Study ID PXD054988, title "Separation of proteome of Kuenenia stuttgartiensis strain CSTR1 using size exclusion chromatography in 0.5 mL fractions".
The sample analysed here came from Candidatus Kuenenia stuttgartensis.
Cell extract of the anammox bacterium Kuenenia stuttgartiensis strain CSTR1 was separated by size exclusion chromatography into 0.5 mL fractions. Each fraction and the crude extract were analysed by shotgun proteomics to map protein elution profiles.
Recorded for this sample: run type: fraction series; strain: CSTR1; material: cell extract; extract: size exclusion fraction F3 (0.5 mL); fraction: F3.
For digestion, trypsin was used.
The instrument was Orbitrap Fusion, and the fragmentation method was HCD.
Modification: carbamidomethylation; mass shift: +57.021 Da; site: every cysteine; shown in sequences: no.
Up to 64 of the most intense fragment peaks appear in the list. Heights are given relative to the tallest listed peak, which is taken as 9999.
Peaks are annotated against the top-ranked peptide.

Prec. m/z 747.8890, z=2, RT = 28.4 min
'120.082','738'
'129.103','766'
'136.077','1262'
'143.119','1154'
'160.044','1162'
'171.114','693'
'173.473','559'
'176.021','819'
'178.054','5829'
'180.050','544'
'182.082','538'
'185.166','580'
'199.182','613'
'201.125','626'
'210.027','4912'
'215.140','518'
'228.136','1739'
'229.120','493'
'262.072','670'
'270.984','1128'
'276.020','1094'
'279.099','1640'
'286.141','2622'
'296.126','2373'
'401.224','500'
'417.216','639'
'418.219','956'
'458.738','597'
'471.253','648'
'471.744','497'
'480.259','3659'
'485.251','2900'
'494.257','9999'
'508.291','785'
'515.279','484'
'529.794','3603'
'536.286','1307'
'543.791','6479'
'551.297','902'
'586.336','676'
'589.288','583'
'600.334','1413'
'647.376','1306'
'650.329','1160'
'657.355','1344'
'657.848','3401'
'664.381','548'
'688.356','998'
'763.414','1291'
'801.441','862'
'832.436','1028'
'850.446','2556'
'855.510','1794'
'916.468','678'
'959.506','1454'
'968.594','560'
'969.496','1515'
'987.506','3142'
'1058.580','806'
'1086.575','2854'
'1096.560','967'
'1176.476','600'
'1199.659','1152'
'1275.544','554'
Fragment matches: [(182.082, "y1"), (296.126, "y2"), (959.506, "y8"), (1096.560, "y9"), (171.114, "b2"), (286.141, "b3"), (536.286, "b5"), (650.329, "b6"), (763.414, "b7"), (850.446, "b8"), (987.506, "b9"), (494.257, "b9²⁺"), (1086.575, "b10"), (543.791, "b10²⁺"), (1199.659, "b11"), (600.334, "b11²⁺"), (657.355, "b12²⁺"), (279.099, "y2-NH3"), (471.253, "y8-H2O²⁺"), (471.744, "y8-NH3²⁺"), (832.436, "b8-H2O"), (417.216, "b8-NH3²⁺"), (969.496, "b9-H2O"), (485.251, "b9-H2O²⁺"), (143.119, "a2"), (508.291, "a5"), (1058.580, "a10"), (201.125, "internal-LS"), (228.136, "internal-NL"), (229.120, "internal-LD"), (136.077, "imm. Y")]
Putative peptide: GLDIHNLSHVINY, almost certain, 99%
PTMs: none
Theoretical neutral mass: 1493.7627 Da
Error: +0.5 ppm
Share of listed intensity explained: 57%
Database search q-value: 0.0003
Precursor neutral mass: 1493.763 Da
Peptide ends: one end was not made by the enzyme
Stretches of unproven order: G1-L2